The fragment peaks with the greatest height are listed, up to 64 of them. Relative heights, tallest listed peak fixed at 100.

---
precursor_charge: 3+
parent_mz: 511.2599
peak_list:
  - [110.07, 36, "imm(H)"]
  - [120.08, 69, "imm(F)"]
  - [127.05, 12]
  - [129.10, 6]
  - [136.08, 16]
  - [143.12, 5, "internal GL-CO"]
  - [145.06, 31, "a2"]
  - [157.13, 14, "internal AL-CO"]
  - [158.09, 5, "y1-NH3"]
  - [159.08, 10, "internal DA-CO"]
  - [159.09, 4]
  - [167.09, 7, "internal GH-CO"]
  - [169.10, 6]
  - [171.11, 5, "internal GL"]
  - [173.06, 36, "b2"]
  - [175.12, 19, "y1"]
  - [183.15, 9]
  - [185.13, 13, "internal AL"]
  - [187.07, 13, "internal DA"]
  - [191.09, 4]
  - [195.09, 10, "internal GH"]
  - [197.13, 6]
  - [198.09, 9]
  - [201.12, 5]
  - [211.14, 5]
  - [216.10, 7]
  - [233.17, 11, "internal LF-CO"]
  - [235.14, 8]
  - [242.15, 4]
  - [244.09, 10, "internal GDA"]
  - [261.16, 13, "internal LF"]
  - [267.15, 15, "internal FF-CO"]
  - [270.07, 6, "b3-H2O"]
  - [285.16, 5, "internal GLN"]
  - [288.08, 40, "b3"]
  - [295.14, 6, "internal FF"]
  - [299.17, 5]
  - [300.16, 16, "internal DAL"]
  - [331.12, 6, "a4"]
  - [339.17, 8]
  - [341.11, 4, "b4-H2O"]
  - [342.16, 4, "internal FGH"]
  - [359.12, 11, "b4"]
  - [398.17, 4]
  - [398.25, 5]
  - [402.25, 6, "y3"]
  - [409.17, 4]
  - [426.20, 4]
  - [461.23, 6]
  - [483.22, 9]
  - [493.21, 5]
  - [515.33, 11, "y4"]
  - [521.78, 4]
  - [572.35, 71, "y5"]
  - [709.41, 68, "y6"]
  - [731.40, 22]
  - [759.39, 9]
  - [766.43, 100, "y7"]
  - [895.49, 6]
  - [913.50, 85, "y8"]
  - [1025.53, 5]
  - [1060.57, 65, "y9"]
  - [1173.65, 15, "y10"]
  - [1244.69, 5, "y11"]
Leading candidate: DGDALFFGHGLNIR
Posterior probability: 0.99
Modified residues: none | Molecular formula: C69H102N20O20 | Calculated monoisotopic mass: 1530.7579 Da | Mass error: -0.0 ppm | Matched intensity: 81% | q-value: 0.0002 | Measured neutral mass: 1530.758 Da | Order taken from the database: D1-G2, N12-I13

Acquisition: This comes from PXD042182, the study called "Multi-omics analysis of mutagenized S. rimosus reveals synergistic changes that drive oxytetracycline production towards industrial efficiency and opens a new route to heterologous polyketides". Source organism: Streptomyces rimosus subsp. rimosus. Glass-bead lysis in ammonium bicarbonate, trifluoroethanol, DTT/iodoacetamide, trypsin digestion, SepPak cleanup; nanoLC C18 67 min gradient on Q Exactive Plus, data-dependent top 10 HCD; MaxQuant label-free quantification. Sample conditions: material: cells. Cleaved with trypsin. Fragment peaks have been charge-reduced to 1+ wherever their charge could be determined.